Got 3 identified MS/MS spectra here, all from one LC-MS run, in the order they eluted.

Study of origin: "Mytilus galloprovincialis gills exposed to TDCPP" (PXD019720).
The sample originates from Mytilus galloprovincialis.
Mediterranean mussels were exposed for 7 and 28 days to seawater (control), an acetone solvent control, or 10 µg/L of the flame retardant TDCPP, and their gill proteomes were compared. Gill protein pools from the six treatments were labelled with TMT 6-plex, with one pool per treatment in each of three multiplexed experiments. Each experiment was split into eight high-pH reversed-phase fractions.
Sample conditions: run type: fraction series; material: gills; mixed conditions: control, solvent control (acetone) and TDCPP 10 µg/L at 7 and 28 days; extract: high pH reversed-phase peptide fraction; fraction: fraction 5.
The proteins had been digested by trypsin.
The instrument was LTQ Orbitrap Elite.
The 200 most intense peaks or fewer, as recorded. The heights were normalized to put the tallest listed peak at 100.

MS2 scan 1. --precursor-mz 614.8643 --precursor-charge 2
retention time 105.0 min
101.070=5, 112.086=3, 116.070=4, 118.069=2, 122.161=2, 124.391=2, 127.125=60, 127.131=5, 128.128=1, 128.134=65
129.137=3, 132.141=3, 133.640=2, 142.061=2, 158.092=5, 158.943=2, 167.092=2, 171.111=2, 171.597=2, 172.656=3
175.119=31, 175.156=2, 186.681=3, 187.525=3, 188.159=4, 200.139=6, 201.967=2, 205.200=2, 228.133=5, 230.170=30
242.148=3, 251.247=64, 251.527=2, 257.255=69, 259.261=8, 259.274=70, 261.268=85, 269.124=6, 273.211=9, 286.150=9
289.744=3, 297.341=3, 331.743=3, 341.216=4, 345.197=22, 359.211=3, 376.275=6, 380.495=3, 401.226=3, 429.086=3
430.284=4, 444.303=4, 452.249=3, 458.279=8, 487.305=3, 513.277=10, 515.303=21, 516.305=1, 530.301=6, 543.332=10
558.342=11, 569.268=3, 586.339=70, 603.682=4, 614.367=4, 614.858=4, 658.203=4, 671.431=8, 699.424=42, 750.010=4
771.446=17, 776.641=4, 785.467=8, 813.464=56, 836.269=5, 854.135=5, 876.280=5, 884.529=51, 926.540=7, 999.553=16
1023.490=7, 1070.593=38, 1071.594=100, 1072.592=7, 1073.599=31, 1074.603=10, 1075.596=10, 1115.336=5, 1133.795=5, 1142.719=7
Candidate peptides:
- [TMT6plex]-DLGAINIQR: confident
Labelled peaks: 586.339 -> b4, 128.134 -> reporter ion, 127.125 -> reporter ion, 813.464 -> b6, 884.529 -> y8, 699.424 -> b5, 175.119 -> y1, 230.170 -> whole tag, 345.197 -> b1, 515.303 -> b3, 771.446 -> y7, 558.342 -> a4, 513.277 -> y4-NH3, 286.150 -> y2-NH3, 458.279 -> b2, 785.467 -> a6, 671.431 -> a5, 530.301 -> y4, 101.070 -> Q immonium, 127.131 -> reporter ion, 158.092 -> y1-NH3, 430.284 -> a2, 341.216 -> int INI, 614.858 -> prec++, 487.305 -> a3, 242.148 -> int LGA, 112.086 -> R-NH3 immonium, 129.137 -> reporter ion, 516.305 -> b3 isotope, 128.128 -> reporter ion

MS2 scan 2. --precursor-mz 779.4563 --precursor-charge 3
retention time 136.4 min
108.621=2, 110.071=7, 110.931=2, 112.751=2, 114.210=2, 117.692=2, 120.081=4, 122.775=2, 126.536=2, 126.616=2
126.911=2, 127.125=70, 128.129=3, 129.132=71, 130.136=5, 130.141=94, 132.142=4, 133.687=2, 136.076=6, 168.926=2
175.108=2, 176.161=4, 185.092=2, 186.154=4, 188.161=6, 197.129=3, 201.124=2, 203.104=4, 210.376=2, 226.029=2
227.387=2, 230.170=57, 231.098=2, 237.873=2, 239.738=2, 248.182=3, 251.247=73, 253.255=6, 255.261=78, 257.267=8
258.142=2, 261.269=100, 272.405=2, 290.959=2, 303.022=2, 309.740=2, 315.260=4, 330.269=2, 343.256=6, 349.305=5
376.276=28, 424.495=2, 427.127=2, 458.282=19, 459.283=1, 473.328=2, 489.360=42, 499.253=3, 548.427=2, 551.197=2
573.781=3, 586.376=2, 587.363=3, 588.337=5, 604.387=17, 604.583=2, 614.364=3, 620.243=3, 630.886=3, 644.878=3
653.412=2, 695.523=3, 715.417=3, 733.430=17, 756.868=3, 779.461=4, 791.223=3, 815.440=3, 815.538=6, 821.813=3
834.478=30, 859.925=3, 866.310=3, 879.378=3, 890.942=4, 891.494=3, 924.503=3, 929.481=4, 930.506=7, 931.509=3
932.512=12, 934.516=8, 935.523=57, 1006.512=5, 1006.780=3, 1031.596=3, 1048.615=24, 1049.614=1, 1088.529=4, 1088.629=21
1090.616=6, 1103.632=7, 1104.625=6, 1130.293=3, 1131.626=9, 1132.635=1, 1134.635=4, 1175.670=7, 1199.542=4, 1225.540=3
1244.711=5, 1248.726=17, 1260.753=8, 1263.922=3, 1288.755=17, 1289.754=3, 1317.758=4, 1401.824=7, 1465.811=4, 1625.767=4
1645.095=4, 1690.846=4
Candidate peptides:
- [TMT6plex]-LDK[TMT6plex]TGDSLITTEDLK[TMT6plex]: confident
Labelled peaks: 130.141 -> reporter ion, 129.132 -> reporter ion, 127.125 -> reporter ion, 230.170 -> whole tag, 935.523 -> y6, 489.360 -> y2, 834.478 -> y5, 376.276 -> y1, 1048.615 -> y7, 1088.629 -> b6, 458.282 -> b2, 733.430 -> y4, 1288.755 -> b8, 604.387 -> y3, 1248.726 -> y9, 1260.753 -> a8, 1175.670 -> b7, 1401.824 -> b9, 343.256 -> b1, 815.538 -> b3, 130.136 -> reporter ion, 588.337 -> b7++, 779.461 -> prec+++, 315.260 -> a1, 644.878 -> b8++, 924.503 -> b13++, 128.129 -> reporter ion, 715.417 -> y4-H2O, 1289.754 -> b8 isotope, 587.363 -> y3-NH3, 586.376 -> y3-H2O, 1049.614 -> y7 isotope, 459.283 -> b2 isotope

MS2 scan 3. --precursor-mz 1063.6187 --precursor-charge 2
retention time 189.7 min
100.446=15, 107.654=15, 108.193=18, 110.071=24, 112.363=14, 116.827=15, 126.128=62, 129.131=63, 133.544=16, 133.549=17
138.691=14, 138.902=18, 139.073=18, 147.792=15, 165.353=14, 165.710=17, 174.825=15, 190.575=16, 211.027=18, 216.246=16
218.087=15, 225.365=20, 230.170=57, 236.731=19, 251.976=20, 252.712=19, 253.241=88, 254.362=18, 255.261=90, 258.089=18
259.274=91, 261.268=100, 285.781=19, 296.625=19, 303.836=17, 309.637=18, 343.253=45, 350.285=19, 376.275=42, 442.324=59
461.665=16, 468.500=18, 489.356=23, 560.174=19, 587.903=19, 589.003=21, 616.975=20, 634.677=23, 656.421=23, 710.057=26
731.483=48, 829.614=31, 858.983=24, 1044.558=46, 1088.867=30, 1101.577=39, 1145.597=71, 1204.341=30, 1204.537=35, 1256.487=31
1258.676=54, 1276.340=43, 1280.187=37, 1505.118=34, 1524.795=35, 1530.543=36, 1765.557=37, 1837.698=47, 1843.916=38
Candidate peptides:
- [TMT6plex]-IVVDC[Carbamidomethyl]IDTIHELLK[TMT6plex]: confident
Labelled peaks: 1145.597 -> b8, 129.131 -> reporter ion, 126.128 -> reporter ion, 442.324 -> b2, 230.170 -> whole tag, 1258.676 -> b9, 731.483 -> y4, 1044.558 -> b7, 343.253 -> b1, 376.275 -> y1, 1524.795 -> b11, 110.071 -> H immonium, 489.356 -> y2, 656.421 -> b4